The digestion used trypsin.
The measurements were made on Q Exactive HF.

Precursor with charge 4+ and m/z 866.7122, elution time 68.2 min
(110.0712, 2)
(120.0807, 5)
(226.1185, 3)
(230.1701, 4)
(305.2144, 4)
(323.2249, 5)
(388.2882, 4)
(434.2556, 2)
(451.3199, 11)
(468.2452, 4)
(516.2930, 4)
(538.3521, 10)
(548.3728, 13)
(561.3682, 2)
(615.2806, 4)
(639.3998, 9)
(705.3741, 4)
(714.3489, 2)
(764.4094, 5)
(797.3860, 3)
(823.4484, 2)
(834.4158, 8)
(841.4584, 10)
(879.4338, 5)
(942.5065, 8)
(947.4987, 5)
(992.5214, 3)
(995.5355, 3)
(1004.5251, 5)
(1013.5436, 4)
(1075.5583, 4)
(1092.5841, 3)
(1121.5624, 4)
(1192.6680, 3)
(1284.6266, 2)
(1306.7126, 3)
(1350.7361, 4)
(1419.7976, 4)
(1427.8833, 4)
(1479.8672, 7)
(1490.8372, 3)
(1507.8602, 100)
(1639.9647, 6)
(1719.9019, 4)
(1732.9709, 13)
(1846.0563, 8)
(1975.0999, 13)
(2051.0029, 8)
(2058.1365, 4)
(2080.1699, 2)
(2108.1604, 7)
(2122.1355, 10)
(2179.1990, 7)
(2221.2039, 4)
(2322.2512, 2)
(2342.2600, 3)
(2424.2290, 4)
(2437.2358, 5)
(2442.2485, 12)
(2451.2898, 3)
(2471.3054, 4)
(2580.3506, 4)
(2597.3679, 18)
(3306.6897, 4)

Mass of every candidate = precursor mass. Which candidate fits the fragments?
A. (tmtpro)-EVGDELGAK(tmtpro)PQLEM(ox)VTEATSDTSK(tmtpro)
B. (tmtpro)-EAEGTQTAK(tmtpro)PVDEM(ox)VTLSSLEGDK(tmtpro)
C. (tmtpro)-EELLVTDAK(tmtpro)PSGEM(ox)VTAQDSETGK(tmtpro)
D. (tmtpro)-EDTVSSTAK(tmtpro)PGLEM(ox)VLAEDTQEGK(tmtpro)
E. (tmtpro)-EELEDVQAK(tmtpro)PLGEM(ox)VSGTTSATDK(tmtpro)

A, i.e. (tmtpro)-EVGDELGAK(tmtpro)PQLEM(ox)VTEATSDTSK(tmtpro). Match counts for b and y ions: 20 for A, 2 for B, 2 for C, 3 for D and 3 for E.

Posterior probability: 99%
Peak labels: 451.3199 y1; 538.3521 y2; 639.3998 y3; 841.4584 y5; 942.5065 y6; 1013.5436 y7; 434.2556 b1; 705.3741 b4; 834.4158 b5; 947.4987 b6; 1004.5251 b7; 1075.5583 b8; 1507.8602 b9; 1732.9709 b11; 1846.0563 b12; 1975.0999 b13; 2122.1355 b14; 2221.2039 b15; 2322.2512 b16; 2451.2898 b17; 823.4484 y5-H2O; 995.5355 y7-H2O; 1306.7126 y19-H2O++; 1490.8372 b9-NH3; 2058.1365 b14-CH4SO; 1479.8672 a9; 226.1185 internal-PQ; 468.2452 internal-PQLE; 561.3682 internal-GAK(tmtpro); 615.2806 internal-PQLEM(ox); 714.3489 internal-PQLEM(ox)V; 305.2144 whole tag